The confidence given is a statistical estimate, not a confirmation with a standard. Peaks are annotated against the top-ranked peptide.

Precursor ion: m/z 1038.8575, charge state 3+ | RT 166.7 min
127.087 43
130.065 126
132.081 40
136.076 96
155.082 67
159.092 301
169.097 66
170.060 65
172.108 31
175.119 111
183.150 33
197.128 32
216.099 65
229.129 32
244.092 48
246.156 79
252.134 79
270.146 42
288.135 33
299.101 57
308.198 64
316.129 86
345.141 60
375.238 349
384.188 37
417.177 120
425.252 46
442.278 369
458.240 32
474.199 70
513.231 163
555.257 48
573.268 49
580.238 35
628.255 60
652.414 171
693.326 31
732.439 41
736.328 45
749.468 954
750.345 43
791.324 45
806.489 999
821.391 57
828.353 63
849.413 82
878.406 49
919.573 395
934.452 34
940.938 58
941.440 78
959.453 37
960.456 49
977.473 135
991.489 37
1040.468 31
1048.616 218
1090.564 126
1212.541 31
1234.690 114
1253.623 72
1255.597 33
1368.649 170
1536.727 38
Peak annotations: {"y1 +R": 175.119, "y2 +A": 246.156, "y4 +PV": 442.278, "y6 +PL": 652.414, "y7 +P": 749.468, "y7(2+)": 375.238, "y8 +G": 806.489, "y9 +L": 919.573, "y10 +E": 1048.616, "y11 +W": 1234.690, "b5": 458.240, "b6 +D": 573.268, "b7 +Y": 736.328, "b8 +L": 849.413, "b9 +Q": 977.473, "b10 +I": 1090.564, "b11 +Y": 1253.623, "b12 +D": 1368.649, "b14 +PA": 1536.727, "y2-NH3": 229.129, "y4-NH3": 425.252, "y7-NH3": 732.439, "b6-H2O": 555.257, "int GP-CO": 127.087, "int GP": 155.082, "int PA": 169.097, "int PV": 197.128, "int TN": 216.099, "int NE": 244.092, "int GPP": 252.134, "int PAT": 270.146, "int EW-CO": 288.135, "int PPL": 308.198, "int EW": 316.129, "int TNE": 345.141, "int PATN": 384.188, "int PGFD": 417.177, "int PATNE": 513.231, "int PGFDY": 580.238, "int PGFDYL": 693.326, "imm Y": 136.076, "imm W": 159.092}
Candidate peptides:
* VGPGFDYLQIYDPATNEWELGPPLPVAR [99%]
Modifications: none
Formula: C146H212N34O42
Calculated monoisotopic mass: 3113.5498 Da
Precursor mass error: +0.3 ppm
Share of listed intensity explained: 84%
Bond coverage: 18 of 27
Organism: Chlorella vulgaris
Observed mass: 3113.551 Da

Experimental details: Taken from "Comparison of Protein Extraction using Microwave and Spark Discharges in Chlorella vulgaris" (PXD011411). Sample from Chlorella vulgaris. Sample conditions: material: whole cells; treatment: spark discharge; extract: pellet; time: directly processed. The digestion used trypsin. Spectra were recorded on Q Exactive using HCD fragmentation.